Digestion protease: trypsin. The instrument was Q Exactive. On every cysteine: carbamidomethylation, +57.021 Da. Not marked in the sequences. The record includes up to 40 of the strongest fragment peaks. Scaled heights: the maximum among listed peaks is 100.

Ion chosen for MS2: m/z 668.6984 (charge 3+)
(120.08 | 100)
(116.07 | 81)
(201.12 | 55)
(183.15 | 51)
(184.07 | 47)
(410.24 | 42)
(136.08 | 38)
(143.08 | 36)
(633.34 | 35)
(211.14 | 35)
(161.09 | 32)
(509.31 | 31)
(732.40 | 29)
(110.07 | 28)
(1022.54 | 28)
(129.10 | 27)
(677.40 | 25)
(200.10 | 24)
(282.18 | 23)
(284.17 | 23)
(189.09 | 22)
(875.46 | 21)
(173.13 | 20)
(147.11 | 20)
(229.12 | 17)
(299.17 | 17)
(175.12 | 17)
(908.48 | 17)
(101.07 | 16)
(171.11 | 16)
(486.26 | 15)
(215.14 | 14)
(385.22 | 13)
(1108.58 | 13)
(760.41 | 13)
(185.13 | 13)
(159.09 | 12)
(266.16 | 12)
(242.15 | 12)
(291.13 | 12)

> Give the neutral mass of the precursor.
2003.073 Da = 3 × (m/z − 1.00728).

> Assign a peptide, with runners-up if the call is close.
STPLAQVVSVFE(me)VFTTHK (confidence 90%)

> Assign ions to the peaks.
101.07 is immonium Q, 110.07 is immonium H, 120.08 is immonium F, 129.10 is y1-H2O, 147.11 is y1, 161.09 is a2, 189.09 is b2, 266.16 is y2-H2O, 282.18 is int(PLA), 284.17 is y2, 299.17 is int(AQV), 385.22 is y3, 410.24 is int(PLAQ), 486.26 is y4, 509.31 is int(PLAQV), 633.34 is y5, 732.40 is y6, 875.46 is y7, 1022.54 is y8

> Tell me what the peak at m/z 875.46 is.
The signal at m/z 875.46 corresponds to y7, namely the last 7 residues (EVFTTHK), charge 1+.

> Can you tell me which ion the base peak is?
At m/z 120.08 the ion is immonium F, which denotes the immonium ion of phenylalanine.